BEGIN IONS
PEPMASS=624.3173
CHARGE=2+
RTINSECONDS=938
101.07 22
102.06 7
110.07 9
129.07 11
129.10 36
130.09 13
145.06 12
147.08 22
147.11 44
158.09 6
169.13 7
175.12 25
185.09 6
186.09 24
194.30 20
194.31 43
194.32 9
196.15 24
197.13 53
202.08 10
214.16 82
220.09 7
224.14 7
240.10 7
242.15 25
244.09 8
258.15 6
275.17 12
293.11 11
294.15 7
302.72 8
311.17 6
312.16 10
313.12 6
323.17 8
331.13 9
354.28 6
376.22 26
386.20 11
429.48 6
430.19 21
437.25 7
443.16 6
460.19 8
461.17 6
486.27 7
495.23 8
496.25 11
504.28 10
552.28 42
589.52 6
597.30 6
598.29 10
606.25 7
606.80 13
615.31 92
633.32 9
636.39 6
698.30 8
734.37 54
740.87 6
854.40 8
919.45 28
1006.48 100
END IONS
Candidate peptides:
- QLSGQTEQTQK (very strong)
Mods: none
Calculated monoisotopic mass: 1246.6153 Da
Precursor error: +3.8 ppm
Matched intensity: 60%
Cleavages seen: 9 of 10
Organism: Homo sapiens
Precursor neutral mass: 1246.620 Da
Residues the ladder does not order: Q1-L2
Assigned peaks: a1+ = 101.07 | E immonium = 102.06 | y1-H2O+ = 129.10 | y1-NH3+ = 130.09 | SG internal = 145.06 | y1+ = 147.11 | GQ-CO internal = 158.09 | GQ internal = 186.09 | a2+ = 214.16 | b2-H2O+ = 224.14 | b2+ = 242.15 | y2-NH3+ = 258.15 | y2+ = 275.17 | b3-H2O+ = 311.17 | b3-NH3+ = 312.16 | y3+ = 376.22 | b4+ = 386.20 | y4-H2O+ = 486.27 | y9-NH3++ = 495.23 | b5-H2O+ = 496.25 | y4+ = 504.28 | b6-H2O+ = 597.30 | b6-NH3+ = 598.29 | b6+ = 615.31 | y5+ = 633.32 | y6+ = 734.37 | b8-H2O+ = 854.40 | y8+ = 919.45 | y9+ = 1006.48

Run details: The sample analysed here came from Homo sapiens. The sample: material: saliva; clinical group: healthy. For these spectra the fragmentation method was HCD.